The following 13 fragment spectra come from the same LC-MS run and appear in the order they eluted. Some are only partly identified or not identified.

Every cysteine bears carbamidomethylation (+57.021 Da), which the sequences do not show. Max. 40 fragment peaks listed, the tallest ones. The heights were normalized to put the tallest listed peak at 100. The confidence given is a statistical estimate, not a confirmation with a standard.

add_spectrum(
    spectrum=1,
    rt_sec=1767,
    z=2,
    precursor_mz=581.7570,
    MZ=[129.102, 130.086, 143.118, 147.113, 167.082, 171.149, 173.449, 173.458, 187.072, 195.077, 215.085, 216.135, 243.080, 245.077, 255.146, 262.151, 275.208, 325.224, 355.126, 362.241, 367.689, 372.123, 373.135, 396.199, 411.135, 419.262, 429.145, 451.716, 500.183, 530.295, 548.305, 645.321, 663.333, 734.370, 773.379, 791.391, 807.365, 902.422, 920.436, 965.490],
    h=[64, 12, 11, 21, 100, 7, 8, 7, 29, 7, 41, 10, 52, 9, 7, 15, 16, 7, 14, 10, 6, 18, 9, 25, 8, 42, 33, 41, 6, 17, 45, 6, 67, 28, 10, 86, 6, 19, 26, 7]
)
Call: (-17.03)-QMEGADEGSKK 99%
Molecular formula: C46H75N13O20S; Backbone bonds with an ion: 9 of 10; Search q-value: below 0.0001; Source protein: DUF5105 domain-containing protein (HMPREF0397_0338, D5RAV3); Organism: Fusobacterium nucleatum
Peaks accounted for: 791.391: y8, 663.333: y6, 129.102: y1-H2O, 243.080: b2, 548.305: y5, 419.262: y4, 451.716: y9-H2O++, 215.085: a2, 429.145: b4, 187.072: int. EG, 734.370: y7, 920.436: y9, 396.199: y8++, 147.113: y1, 902.422: y9-H2O, 372.123: b3, 530.295: y5-H2O, 275.208: y2, 130.086: y1-NH3, 773.379: y8-H2O, 216.135: int. SK, 362.241: y3, 245.077: int. DE, 373.135: int. EGAD, 411.135: b4-H2O, 500.183: b5, 645.321: y6-H2O, 367.689: y7++

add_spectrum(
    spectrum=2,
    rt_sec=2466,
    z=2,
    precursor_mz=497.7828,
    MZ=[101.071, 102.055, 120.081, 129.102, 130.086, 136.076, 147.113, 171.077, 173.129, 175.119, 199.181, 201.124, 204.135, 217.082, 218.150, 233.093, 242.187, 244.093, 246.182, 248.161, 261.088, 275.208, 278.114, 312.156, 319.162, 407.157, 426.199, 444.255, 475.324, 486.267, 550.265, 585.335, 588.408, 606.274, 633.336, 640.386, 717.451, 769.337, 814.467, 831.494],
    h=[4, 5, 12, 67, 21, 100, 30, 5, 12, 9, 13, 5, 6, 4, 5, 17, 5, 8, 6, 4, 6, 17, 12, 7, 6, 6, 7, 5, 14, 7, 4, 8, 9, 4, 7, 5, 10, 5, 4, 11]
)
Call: YNEISIKK 99%
Molecular formula: C45H75N11O14; Backbone bonds with an ion: 6 of 7; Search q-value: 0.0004; Source protein: Type III pantothenate kinase (coaX, Q8RFE4); Organism: Fusobacterium nucleatum
Peaks accounted for: 136.076: imm(Y), 129.102: y1-H2O, 147.113: y1, 130.086: y1-NH3, 275.208: y2, 475.324: y4, 278.114: b2, 173.129: int. IS-CO, 831.494: y7, 717.451: y6, 588.408: y5, 244.093: int. NE, 407.157: b3, 261.088: b2-NH3, 201.124: int. IS, 242.187: int. IK, 102.055: imm(E), 814.467: y7-NH3

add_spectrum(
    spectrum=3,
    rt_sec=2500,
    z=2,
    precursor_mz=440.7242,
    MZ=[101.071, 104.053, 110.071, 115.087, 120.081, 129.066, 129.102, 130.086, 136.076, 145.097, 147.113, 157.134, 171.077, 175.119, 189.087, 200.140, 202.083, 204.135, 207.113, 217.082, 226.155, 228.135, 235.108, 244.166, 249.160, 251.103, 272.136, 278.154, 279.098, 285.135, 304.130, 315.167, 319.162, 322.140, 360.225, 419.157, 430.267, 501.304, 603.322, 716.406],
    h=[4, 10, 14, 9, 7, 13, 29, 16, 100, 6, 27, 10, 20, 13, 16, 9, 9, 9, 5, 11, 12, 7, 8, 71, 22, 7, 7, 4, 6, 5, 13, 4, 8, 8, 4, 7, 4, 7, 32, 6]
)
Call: TDYASVPK 99%
Molecular formula: C39H61N9O14; Backbone bonds with an ion: 5 of 7; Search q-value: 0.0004; Source protein: DUF1353 domain-containing protein (HMPREF0397_0278, D5RAP3); Organism: Fusobacterium nucleatum
Peaks accounted for: 136.076: imm(Y), 244.166: y2, 129.102: y1-H2O, 147.113: y1, 189.087: a2, 130.086: y1-NH3, 304.130: int. YAS-H2O, 226.155: y2-H2O, 217.082: b2, 235.108: int. YA, 322.140: int. YAS, 251.103: int. DY-CO, 501.304: y5, 279.098: int. DY, 207.113: int. YA-CO, 430.267: y4

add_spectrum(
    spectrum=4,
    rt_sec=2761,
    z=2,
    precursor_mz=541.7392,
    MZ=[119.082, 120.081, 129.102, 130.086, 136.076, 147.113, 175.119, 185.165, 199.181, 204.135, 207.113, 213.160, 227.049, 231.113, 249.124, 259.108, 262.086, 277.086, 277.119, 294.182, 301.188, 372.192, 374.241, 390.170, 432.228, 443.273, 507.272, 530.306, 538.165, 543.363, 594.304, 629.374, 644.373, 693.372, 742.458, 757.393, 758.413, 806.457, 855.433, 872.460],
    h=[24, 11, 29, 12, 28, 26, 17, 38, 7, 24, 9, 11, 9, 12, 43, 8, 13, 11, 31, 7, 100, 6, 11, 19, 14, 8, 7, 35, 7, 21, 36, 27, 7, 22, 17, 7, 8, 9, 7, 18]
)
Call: TCM(+15.99)ELMPGK 99%
Molecular formula: C43H75N11O15S3; Backbone bonds with an ion: 6 of 8; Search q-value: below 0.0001; Source protein: Acetate kinase (ackA, Q8RED7); Organism: Fusobacterium nucleatum
Peaks accounted for: 301.188: y3, 129.102: y1-H2O, 147.113: y1, 204.135: y2, 390.170: int. M(+15.99)EL, 432.228: y4, 262.086: b2, 130.086: y1-NH3, 538.165: b4, 757.393: y7-CH4SO

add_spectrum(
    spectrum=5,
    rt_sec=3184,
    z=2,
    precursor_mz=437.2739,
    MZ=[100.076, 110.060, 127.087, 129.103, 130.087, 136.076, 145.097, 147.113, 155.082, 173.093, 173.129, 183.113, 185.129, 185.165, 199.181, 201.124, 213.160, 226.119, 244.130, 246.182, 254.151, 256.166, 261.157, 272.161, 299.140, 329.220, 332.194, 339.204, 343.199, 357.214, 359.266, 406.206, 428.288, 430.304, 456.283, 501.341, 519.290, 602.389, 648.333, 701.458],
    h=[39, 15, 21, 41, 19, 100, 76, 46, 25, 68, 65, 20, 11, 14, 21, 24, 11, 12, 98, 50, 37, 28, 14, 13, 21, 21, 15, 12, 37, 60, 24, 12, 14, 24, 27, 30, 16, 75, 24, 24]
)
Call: ATVTAALVK 99%
Molecular formula: C39H72N10O12; Backbone bonds with an ion: 7 of 8; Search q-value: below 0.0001; Source protein: Elongation factor Ts (tsf, Q8R600); Organism: Fusobacterium nucleatum
Peaks accounted for: 244.130: int. TAA, 145.097: a2, 602.389: y6, 173.093: b2, 357.214: int. TAAL, 246.182: y2, 147.113: y1, 129.103: y1-H2O, 343.199: int. VTAA, 254.151: b3-H2O, 501.341: y5, 256.166: int. AAL, 155.082: b2-H2O, 359.266: y3, 430.304: y4, 701.458: y7, 130.087: y1-NH3, 272.161: b3, 226.119: int. TAA-H2O

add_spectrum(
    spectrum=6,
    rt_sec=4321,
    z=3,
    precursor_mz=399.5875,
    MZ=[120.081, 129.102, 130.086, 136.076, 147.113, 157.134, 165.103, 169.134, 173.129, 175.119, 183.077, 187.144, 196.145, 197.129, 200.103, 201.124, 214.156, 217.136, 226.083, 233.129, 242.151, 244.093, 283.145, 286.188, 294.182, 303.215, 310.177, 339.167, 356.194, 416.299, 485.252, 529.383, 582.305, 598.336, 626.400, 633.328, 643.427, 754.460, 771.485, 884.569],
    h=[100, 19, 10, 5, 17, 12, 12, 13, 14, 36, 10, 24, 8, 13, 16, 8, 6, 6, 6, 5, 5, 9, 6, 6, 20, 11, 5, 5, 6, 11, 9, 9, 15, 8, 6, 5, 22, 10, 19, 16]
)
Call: IAQLQNLIKR 99%
Molecular formula: C53H97N17O14; Backbone bonds with an ion: 7 of 9; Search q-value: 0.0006; Source protein: Alkaline shock response membrane anchor protein AmaP (HMPREF0397_1888, D5RFA3); Organism: Fusobacterium nucleatum
Peaks accounted for: 175.119: y1, 643.427: y5, 771.485: y6, 884.569: y7, 157.134: a2, 303.215: y2, 416.299: y3, 754.460: y6-NH3, 529.383: y4, 356.194: int. LQN, 286.188: y2-NH3, 626.400: y5-NH3

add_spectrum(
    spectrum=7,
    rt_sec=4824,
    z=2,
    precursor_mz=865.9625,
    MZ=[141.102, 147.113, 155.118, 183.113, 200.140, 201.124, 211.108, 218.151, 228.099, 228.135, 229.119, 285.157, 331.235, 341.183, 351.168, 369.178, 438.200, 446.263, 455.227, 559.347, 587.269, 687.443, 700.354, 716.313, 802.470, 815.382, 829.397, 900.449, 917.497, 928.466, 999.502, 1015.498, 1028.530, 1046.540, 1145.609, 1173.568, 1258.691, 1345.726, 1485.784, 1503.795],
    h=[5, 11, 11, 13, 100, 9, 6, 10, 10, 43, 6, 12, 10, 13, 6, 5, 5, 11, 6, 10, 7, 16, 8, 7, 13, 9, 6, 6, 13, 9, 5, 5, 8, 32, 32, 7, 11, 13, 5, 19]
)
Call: NIGTSLVEDDKLDLAK 99%
Molecular formula: C74H127N19O28; Backbone bonds with an ion: 14 of 15; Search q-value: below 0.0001; Source protein: Phosphoglycerate kinase (pgk, Q8RFN7); Organism: Fusobacterium nucleatum
Peaks accounted for: 200.140: a2, 228.135: b2, 1046.540: y9, 1145.609: y10, 1503.795: y14, 687.443: y6, 917.497: y8, 1345.726: y12, 802.470: y7, 285.157: b3, 147.113: y1, 1258.691: y11, 446.263: y4, 559.347: y5, 218.151: y2, 331.235: y3, 201.124: y2-NH3, 1028.530: y9-H2O, 229.119: int. VE, 455.227: b5-H2O, 211.108: b2-NH3, 1485.784: y14-H2O, 369.178: b4-NH3

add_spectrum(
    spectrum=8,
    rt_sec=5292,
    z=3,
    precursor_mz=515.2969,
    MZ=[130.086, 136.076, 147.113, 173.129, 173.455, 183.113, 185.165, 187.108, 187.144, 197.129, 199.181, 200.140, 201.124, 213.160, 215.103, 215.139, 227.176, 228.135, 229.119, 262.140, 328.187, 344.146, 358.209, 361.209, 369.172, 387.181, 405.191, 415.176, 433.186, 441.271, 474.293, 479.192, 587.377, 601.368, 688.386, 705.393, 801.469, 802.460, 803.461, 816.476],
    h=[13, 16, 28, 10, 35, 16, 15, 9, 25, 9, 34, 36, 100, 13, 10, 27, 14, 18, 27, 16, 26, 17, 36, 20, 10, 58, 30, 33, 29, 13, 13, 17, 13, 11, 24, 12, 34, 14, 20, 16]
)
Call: EAVGAITVTTLNNIK 60%
Peaks accounted for: 147.113: y1, 803.461: y7, 130.086: y1-NH3, 601.368: y5

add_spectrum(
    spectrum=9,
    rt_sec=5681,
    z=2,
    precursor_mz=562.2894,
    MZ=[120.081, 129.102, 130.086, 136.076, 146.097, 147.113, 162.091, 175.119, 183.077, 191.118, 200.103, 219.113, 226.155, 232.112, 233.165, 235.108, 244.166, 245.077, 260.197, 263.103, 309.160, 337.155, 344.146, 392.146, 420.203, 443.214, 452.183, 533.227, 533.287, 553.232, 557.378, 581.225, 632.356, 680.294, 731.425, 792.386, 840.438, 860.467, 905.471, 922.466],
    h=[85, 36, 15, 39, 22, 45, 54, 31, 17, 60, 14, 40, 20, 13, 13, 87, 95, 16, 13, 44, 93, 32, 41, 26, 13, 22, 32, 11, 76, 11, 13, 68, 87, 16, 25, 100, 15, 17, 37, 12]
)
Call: AFICVLNMR 99%
Molecular formula: C49H82N14O12S2; Backbone bonds with an ion: 6 of 8; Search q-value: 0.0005; Source protein: UvrABC system protein C (uvrC, Q8REL0); Organism: Fusobacterium nucleatum
Peaks accounted for: 792.386: y6, 632.356: y5, 120.081: imm(F), 533.287: y4, 191.118: a2, 219.113: b2, 905.471: y7, 175.119: y1, 420.203: y3

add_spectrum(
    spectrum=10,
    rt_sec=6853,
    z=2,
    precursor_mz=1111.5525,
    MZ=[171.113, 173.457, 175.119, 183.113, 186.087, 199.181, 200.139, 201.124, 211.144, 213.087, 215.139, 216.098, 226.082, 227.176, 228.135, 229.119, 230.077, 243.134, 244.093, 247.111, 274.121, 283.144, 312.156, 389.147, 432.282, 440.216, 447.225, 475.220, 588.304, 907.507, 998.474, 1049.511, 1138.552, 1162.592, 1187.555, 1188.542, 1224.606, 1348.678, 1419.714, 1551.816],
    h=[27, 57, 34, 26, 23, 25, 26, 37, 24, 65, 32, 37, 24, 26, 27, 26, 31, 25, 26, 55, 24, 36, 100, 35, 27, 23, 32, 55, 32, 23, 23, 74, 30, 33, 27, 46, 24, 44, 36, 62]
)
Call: NTPDVYIAWLGENTSETALK 90%
Molecular formula: C99H152N24O34; Backbone bonds with an ion: 6 of 19; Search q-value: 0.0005; Source protein: Histidine--tRNA ligase (hisS, Q8RGJ5); Organism: Fusobacterium nucleatum
Peaks accounted for: 1049.511: y10, 1348.678: y12, 216.098: b2, 1419.714: y13, 1162.592: y11, 432.282: y4

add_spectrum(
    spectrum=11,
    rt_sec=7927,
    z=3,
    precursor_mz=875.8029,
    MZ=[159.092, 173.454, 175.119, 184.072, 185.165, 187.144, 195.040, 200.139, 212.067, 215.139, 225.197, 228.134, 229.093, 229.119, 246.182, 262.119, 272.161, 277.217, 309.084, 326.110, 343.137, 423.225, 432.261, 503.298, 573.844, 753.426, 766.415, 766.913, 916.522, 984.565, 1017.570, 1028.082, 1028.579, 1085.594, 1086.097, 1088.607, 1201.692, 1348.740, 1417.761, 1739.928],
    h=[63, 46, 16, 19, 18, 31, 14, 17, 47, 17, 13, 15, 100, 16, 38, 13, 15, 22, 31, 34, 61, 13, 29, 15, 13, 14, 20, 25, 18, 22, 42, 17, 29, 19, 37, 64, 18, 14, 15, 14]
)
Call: NNNIDSPAIIRPWIQAFTAAWVK 90%
Molecular formula: C122H185N33O32; Backbone bonds with an ion: 9 of 22; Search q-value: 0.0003; Source protein: DUF4015 domain-containing protein (HMPREF0397_1175, D5RD90); Organism: Fusobacterium nucleatum
Peaks accounted for: 229.093: b2, 159.092: imm(W), 343.137: b3, 212.067: b2-NH3, 246.182: y2, 1086.097: y19++ isotope, 326.110: b3-NH3, 1028.579: y18++ isotope, 432.261: y3, 984.565: y17++, 1085.594: y19++, 200.139: int. NI-CO, 1028.082: y18++, 229.119: int. ID, 1417.761: y12, 228.134: int. NI, 503.298: y4

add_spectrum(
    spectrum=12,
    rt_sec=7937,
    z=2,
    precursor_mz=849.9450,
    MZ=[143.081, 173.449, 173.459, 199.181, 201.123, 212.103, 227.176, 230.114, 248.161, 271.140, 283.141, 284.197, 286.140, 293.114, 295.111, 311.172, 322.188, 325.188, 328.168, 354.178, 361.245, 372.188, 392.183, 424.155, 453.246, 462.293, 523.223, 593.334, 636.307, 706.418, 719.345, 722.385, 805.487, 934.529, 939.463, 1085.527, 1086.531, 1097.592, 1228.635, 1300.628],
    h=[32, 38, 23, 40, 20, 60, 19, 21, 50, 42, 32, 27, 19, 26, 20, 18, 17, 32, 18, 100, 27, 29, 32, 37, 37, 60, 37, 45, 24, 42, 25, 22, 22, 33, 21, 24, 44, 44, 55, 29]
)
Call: AAQTVMYEVLMTLTK 99%
Molecular formula: C75H127N17O23S2; Backbone bonds with an ion: 12 of 14; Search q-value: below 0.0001; Source protein: Isoleucine--tRNA ligase (ileS, Q8RH47); Organism: Fusobacterium nucleatum
Peaks accounted for: 354.178: b4-H2O, 212.103: int. QT-H2O, 462.293: y4, 1228.635: y10, 248.161: y2, 593.334: y5, 1097.592: y9, 706.418: y6, 271.140: b3, 523.223: int. VMYE, 424.155: int. MYE, 453.246: b5-H2O, 934.529: y8, 143.081: b2, 392.183: int. YEV, 372.188: b4, 361.245: y3, 293.114: int. YE, 805.487: y7, 230.114: int. QT, 201.123: int. TV, 295.111: int. MY

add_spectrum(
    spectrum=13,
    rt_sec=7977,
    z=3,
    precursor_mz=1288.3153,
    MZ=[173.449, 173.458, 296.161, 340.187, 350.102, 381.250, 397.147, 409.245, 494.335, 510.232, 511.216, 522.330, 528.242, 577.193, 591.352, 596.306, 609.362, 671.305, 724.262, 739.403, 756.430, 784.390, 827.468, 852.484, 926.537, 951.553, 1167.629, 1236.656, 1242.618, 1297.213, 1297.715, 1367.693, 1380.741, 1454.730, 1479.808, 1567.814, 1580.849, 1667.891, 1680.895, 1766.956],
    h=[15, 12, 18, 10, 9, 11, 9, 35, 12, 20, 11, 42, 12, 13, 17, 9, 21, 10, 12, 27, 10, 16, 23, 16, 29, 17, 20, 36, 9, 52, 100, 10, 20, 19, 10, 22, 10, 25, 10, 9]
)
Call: DSM(+15.99)SGTFNDISVPPTLISFAVSTVNVTDVISTEFKK 90%
Molecular formula: C171H272N40O59S; Backbone bonds with an ion: 11 of 35; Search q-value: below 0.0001; Source protein: Phosphoribosylformylglycinamidine synthase (purL, D5RA32); Organism: Fusobacterium nucleatum
Peaks accounted for: 1297.715: y24++ isotope, 1297.213: y24++, 522.330: int. PPTLI, 409.245: int. PPTL, 739.403: y6, 1667.891: y15, 609.362: int. PPTLIS, 1167.629: y10, 1380.741: y12, 296.161: int. PPT, 951.553: y8, 852.484: y7, 577.193: b6-H2O, 724.262: b7-H2O, 1479.808: y13, 1580.849: y14, 350.102: b3, 1766.956: y16

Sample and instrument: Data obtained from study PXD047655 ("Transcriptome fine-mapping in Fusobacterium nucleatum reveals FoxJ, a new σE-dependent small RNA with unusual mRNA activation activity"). Derived from Fusobacterium nucleatum subsp. nucleatum ATCC 23726. Recorded for this sample: strain: ATCC 23726; material: cells; genome: NZ_CP028109.1. The digest was prepared with trypsin. Run on Orbitrap Fusion, fragmented with HCD.